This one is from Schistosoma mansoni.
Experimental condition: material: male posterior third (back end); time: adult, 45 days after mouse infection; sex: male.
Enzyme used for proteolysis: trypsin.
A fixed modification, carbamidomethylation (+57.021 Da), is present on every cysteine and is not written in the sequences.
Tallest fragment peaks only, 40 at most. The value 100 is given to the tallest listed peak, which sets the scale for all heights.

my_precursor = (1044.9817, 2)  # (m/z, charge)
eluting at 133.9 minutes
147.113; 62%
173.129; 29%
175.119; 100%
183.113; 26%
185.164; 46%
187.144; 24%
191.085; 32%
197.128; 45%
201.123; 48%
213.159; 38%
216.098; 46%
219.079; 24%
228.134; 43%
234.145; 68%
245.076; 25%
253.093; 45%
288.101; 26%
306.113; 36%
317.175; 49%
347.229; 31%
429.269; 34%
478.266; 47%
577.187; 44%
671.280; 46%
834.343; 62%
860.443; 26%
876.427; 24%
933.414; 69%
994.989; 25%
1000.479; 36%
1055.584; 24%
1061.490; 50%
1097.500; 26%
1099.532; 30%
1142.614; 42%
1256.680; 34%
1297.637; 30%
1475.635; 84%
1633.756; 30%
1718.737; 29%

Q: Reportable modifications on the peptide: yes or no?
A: No, none to report.

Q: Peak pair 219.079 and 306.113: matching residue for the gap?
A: Between the peaks lies a gap of 87.034, matching serine (S), for which the residue mass is 87.032.

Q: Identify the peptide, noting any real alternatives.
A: SMSIHDYVQCQVYMLSK
Confidence: firm, 99%

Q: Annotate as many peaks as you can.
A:
y1: 147.113
y2: 234.145
y3: 347.229
y4: 478.266
b2: 219.079
b3: 306.113
b6: 671.280
b7: 834.343
b8: 933.414
b3-H2O: 288.101
a2: 191.085

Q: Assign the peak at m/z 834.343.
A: Peak m/z 834.343 -> b7: the first 7 residues (SMSIHDY), charge 1+.

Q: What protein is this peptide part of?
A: Elongation factor Tu (G4V780), residues 333 to 349.

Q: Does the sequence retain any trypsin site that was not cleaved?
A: Missed cleavages: none.